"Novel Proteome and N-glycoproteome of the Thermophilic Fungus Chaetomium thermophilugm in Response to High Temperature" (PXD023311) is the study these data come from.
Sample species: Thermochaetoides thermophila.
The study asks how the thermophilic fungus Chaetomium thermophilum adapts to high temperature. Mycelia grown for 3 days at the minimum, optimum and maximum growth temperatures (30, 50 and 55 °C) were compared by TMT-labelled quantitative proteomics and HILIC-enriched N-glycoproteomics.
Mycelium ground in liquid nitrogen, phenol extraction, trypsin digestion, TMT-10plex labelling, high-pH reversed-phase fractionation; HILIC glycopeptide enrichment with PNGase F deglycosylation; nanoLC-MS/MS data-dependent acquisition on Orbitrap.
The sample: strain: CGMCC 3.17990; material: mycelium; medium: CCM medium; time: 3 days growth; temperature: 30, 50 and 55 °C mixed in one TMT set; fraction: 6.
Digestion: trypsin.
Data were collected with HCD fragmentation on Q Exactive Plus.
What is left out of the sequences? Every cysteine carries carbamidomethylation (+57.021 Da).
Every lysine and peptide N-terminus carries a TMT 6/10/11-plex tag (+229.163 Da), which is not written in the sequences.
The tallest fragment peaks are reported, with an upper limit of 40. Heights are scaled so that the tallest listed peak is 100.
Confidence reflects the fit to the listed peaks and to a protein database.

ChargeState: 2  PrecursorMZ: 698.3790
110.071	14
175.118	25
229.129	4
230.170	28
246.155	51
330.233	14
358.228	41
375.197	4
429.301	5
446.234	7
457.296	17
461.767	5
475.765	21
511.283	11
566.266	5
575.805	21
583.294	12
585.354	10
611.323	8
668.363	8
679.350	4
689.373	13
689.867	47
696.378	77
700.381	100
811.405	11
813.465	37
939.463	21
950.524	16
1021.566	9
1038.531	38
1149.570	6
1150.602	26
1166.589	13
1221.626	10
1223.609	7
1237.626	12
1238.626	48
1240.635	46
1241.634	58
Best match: QVQDIHAEAR (99%)
Formula: C56[13C]4H99N18[15N]O19
Explained intensity: 77%
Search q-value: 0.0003
From protein: RNA recognition motif-containing protein (CTHT_0044440, G0S940)
Precursor neutral mass: 1394.743 Da
Residues the ladder does not order: none
Ions assigned:
imm(H): 110.07
y1: 175.12
y2-NH3: 229.13
cleaved tag: 230.17
y2: 246.16
a1: 330.23
b1: 358.23
y3: 375.20
a2: 429.30
y4: 446.23
b2: 457.30
b6^2: 475.77
b7^2: 511.28
y5-NH3: 566.27
b8^2: 575.81
y5: 583.29
b3: 585.35
b9^2: 611.32
y6-NH3: 679.35
precursor-H2O^2: 689.37
precursor-NH3^2: 689.87
y6: 696.38
b4: 700.38
y7: 811.41
b5: 813.47
y8: 939.46
b6: 950.52
b7: 1021.57
y9: 1038.53
b8: 1150.60